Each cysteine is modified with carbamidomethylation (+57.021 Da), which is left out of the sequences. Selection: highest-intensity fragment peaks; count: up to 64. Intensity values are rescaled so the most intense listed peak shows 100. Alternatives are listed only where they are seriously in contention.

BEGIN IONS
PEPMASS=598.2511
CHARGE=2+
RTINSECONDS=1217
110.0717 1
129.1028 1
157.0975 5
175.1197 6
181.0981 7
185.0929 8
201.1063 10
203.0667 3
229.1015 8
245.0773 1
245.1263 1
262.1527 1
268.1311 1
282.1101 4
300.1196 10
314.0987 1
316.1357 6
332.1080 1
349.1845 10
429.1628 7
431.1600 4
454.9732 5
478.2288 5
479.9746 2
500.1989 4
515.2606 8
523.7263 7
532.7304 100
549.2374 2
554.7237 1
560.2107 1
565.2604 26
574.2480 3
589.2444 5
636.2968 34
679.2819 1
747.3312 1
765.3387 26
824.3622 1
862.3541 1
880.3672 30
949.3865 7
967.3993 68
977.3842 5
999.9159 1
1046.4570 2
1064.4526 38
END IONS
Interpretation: MPSDEASESSR
Probability correct: 99%
Modifications: none
Molecular formula: C45H74N14O22S
Calculated mass: 1194.4823 Da
Share of listed intensity explained: 91%
Bonds covered: 10 of 10
Protein match: Voltage-dependent L-type calcium channel subunit beta-3 (CACNB3, P54284)
Residues: 401-411
Protein's organism: Homo sapiens
Residues the ladder does not order: none
What each peak is: int(PS-CO) 157.0975, y1 175.1197, int(PS) 185.0929, a2 201.1063, int(SD) 203.0667, b2 229.1015, int(DE) 245.0773, y2-NH3 245.1263, y2 262.1527, int(PSD-H2O) 282.1101, int(PSD) 300.1196, int(SDE-H2O) 314.0987, b3 316.1357, int(SDE) 332.1080, y3 349.1845, int(PSDE) 429.1628, b4 431.1600, y4 478.2288, int(PSDEA) 500.1989, y10-H2O++ 523.7263, y10++ 532.7304, y5 565.2604, prec-H2O++ 589.2444, y6 636.2968, y7-H2O 747.3312, y7 765.3387, y8-H2O 862.3541, y8 880.3672, y9-H2O 949.3865, y9 967.3993, y10 1064.4526

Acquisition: In terms of species, the sample is from Homo sapiens. Method used for fragmentation: HCD.